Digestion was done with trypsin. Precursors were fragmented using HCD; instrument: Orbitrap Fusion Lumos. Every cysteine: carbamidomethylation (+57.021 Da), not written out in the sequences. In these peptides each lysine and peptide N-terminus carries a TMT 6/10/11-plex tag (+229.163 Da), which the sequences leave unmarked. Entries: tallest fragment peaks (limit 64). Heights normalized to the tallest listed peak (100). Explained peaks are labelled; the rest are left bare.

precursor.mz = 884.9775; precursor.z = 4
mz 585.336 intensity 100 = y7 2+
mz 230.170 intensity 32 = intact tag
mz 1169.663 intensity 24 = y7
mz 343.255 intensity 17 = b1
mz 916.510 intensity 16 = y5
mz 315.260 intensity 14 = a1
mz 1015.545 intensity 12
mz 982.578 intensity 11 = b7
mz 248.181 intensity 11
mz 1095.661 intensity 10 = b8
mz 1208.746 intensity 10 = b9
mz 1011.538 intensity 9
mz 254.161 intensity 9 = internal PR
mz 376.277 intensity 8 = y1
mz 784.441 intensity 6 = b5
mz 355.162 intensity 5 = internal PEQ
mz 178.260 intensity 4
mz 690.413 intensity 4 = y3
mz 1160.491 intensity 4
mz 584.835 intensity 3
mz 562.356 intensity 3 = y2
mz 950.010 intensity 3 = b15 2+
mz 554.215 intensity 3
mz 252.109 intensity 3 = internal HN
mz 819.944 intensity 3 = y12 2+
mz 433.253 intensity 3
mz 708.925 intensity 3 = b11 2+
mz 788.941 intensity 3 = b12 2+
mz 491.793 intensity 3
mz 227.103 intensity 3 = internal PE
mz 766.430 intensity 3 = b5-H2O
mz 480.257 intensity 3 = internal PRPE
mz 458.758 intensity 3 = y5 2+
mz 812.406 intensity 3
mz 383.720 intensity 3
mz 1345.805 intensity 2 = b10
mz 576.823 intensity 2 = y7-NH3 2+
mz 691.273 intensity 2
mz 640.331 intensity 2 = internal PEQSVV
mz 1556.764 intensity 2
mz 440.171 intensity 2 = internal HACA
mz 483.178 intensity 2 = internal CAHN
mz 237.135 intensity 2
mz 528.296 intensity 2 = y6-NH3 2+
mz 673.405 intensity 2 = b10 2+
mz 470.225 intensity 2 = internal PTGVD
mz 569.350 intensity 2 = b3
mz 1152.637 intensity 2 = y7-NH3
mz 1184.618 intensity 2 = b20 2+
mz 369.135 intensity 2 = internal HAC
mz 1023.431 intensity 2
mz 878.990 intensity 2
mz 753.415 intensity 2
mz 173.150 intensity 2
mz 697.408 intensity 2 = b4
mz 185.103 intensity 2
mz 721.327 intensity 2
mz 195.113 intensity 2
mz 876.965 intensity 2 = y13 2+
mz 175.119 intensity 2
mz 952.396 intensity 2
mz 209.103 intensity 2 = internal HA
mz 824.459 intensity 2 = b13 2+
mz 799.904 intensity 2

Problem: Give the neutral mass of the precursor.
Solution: 3535.881 Da, which is the difference m/z − 1.00728 multiplied by 4.

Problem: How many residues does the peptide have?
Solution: The peptide is 27 residues long.

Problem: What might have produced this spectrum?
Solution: IPEQSVVLLHACAHNPTGVDPRPEQWK (0.99)